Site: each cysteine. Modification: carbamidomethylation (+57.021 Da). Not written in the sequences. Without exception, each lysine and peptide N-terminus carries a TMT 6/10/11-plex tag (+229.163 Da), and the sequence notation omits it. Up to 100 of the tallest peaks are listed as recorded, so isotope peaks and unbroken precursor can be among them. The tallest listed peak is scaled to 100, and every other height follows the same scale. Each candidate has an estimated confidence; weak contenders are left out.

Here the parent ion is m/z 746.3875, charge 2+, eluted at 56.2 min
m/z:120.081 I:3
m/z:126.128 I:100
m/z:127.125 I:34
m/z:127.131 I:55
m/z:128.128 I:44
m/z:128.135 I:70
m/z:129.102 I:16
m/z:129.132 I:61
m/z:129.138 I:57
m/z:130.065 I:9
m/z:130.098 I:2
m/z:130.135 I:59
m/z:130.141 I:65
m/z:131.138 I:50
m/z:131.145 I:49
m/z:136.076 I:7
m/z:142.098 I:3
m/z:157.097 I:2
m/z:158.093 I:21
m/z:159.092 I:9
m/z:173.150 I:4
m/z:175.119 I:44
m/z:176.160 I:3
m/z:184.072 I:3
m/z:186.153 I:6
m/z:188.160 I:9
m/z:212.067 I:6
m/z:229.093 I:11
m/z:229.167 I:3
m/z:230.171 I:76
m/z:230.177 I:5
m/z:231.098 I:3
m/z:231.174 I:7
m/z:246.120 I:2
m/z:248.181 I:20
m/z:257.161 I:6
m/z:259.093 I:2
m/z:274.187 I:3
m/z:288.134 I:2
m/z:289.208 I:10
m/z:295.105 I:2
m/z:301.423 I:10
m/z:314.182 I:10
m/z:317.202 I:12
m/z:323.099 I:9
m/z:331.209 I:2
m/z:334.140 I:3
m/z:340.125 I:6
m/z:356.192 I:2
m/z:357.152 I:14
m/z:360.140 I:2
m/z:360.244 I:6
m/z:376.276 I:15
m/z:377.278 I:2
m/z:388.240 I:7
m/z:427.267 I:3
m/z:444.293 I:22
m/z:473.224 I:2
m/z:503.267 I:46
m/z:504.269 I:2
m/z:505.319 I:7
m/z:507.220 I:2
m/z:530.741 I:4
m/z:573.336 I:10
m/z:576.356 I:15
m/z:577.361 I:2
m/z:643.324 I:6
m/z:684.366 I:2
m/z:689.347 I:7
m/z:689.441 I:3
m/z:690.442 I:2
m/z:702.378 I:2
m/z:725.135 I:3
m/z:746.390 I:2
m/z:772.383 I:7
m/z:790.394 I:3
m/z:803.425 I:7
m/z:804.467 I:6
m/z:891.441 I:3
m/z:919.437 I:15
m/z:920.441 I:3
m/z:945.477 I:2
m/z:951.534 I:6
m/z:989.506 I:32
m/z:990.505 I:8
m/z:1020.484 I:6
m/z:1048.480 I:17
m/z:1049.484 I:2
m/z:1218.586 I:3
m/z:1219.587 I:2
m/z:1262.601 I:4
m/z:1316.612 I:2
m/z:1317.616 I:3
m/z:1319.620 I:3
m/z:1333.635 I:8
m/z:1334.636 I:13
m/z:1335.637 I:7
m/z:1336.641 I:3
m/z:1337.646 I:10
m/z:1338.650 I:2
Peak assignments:
y(1) +R: 175.119
y(2) +V: 274.187
y(3) +G: 331.209
y(4) +L: 444.293
y(5) +E: 573.336
y(6) +E: 702.378
y(7) +T: 803.425
y(8) +W: 989.506
b(1) +S: 317.202
b(2) +A: 388.240
b(3) +D: 503.267
b(4) +W: 689.347
b(5) +T: 790.394
b(6) +E: 919.437
b(7) +E: 1048.480
b(9) +LG: 1218.586
y(1)-NH3: 158.093
y(2)-NH3: 257.161
y(3)-NH3: 314.182
y(4)-NH3: 427.267
y(6)-H2O: 684.366
b(5)-H2O: 772.383
a(1): 289.208
a(2): 360.244
a(6): 891.441
a(7): 1020.484
prec²⁺: 746.390
GV-CO internal: 129.102
GV internal: 157.097
TE internal: 231.098
EE internal: 259.093
WT internal: 288.134
TEE internal: 360.140
TEEL internal: 473.224
immonium W: 159.092
tag ion: 230.171
tag reporter: 126.128
tag reporter: 127.125
tag reporter: 127.131
tag reporter: 128.128
tag reporter: 128.135
tag reporter: 129.132
tag reporter: 129.138
tag reporter: 130.135
tag reporter: 130.141
tag reporter: 131.138
tag reporter: 131.145
tag ion iso1: 231.174
b(3) iso1: 504.269
b(6) iso1: 920.441
y(8) iso1: 990.505
b(7) iso1: 1049.484
b(9) iso1: 1219.587
Possible identities: {"SADWTEELGVR": "99%"}
Modified residues: only the fixed ones
Mass error: +2.4 ppm
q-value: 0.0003
Protein match: Formin-2 (Fmn2, Q9JL04)
Position in protein: 459-469

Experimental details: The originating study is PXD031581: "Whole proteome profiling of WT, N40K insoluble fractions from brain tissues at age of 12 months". Species sampled: Mus musculus. Experimental condition: run type: fraction series; material: hippocampus; time: 12 months of age; extract: RIPA-insoluble fraction (8 M urea, 2% SDS); tmt mix: wild type and N40K transgenic; fraction: 32. Enzyme: trypsin. Fragmentation: HCD; instrument: Q Exactive HF.